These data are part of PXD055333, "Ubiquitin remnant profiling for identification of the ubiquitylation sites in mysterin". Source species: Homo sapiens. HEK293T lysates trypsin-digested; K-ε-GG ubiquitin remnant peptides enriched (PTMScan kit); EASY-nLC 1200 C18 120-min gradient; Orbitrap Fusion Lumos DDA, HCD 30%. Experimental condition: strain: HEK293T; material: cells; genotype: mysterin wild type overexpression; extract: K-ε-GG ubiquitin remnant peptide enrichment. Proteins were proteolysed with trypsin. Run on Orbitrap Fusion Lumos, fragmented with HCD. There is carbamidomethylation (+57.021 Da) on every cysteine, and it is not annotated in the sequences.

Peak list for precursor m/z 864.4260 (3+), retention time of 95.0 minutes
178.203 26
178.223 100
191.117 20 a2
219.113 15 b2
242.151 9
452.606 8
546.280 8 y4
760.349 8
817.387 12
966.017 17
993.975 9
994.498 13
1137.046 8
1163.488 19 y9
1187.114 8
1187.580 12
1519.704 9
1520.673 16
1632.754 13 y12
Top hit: FATGDIIQIINK(+114.04)DDSNWWQGR
Estimated probability: 90%
Formula: C115H171N33O36
Precursor error: -0.1 ppm
Bond coverage: 4 of 20
Taxon: Homo sapiens
Stretches of unproven order: F1-A2, T3-I9, I10-K12, D13-W17, W18-R21